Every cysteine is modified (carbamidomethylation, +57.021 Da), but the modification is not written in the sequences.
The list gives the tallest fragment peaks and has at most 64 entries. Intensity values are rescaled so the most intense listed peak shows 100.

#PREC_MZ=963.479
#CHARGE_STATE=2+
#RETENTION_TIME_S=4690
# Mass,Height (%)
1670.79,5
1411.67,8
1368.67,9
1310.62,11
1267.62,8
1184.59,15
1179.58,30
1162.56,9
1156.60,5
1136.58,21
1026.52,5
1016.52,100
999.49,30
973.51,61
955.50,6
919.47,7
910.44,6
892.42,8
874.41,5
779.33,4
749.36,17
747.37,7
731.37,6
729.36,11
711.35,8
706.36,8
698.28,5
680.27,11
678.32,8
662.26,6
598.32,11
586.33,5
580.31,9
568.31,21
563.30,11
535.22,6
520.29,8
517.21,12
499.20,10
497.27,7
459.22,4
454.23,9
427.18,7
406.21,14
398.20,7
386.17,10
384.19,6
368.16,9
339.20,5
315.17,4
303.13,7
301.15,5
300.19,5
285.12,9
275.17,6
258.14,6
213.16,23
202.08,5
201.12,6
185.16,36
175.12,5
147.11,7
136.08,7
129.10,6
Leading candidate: VLSGGTTMYPGIADR(cit)MQK (50%); VLSGGTTMYPGIADRMQ(deam)K (45%)
Precursor neutral mass: 1924.943 Da
Peak labels for the leading candidate:
147.11	y1+
275.17	y2+
406.21	y3+
563.30	y4+
678.32	y5+
749.36	y6+
919.47	y8+
1016.52	y9+
1179.58	y10+
1310.62	y11+
1411.67	y12+
213.16	b2+
300.19	b3+
747.37	b8+
910.44	b9+
129.10	y1-H2O+
258.14	y2-NH3+
999.49	y9-NH3+
1162.56	y10-NH3+
339.20	b4-H2O+
497.27	b6-H2O+
598.32	b7-H2O+
729.36	b8-H2O+
892.42	b9-H2O+
185.16	a2+
201.12	internal-LS
202.08	internal-SGG
303.13	internal-SGGT
315.17	internal-LSGG
454.23	internal-PGIAD
136.08	imm. Y

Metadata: Species of origin: Homo sapiens. Experimental condition: material: saliva; clinical group: healthy; fraction: 1. Frag. method: HCD.